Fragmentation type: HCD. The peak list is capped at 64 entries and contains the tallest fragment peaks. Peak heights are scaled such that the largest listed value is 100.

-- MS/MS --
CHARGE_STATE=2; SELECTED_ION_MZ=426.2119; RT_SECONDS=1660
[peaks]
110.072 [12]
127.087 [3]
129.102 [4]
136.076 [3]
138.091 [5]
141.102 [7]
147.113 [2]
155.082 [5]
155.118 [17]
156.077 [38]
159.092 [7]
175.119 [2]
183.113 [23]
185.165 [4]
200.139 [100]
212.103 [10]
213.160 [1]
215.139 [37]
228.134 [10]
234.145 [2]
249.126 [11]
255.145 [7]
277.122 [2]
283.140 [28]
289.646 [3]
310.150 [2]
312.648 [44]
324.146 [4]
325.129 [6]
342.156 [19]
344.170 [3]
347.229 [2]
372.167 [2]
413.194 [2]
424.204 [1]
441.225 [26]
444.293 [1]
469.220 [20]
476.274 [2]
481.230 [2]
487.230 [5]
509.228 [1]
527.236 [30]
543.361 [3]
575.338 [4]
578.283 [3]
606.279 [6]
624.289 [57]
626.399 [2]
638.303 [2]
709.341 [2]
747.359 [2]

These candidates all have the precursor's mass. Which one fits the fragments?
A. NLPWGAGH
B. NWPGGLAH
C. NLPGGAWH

Answer: C, NLPGGAWH. Matching b and y ions: 5 for A, 1 for B and 7 for C.

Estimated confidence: 99%
Annotation: 110.07 immonium H | 127.09 internal-PG-CO | 155.08 internal-PG | 156.08 y1 | 159.09 immonium W | 200.14 a2 | 212.10 internal-PGG | 228.13 b2 | 283.14 internal-PGGA | 312.65 y6++ | 324.15 y2-H2O | 342.16 y2 | 372.17 internal-GGAW | 413.19 y3 | 469.22 internal-PGGAW | 527.24 y5 | 624.29 y6